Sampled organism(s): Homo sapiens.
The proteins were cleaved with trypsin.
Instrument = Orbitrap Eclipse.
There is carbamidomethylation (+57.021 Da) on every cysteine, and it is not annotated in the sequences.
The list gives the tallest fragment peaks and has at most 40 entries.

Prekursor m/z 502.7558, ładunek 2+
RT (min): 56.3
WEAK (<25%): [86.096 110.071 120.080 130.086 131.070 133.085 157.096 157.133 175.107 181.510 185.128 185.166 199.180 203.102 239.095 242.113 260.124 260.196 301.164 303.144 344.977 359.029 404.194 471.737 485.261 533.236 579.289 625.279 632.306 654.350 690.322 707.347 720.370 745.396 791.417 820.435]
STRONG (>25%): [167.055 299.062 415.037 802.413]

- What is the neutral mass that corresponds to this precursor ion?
  The value is 1003.497 Da, the product of (m/z − 1.00728) and 2.

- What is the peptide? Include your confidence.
  TTGIVETHF, 0.99

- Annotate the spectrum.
  802.41: y7
632.31: y5
175.11: a2
86.10: immonium L/I
404.19: y3
203.10: b2
303.14: y2
533.24: y4
242.11: b3-H2O
260.12: b3
745.40: y6
120.08: immonium F
110.07: immonium H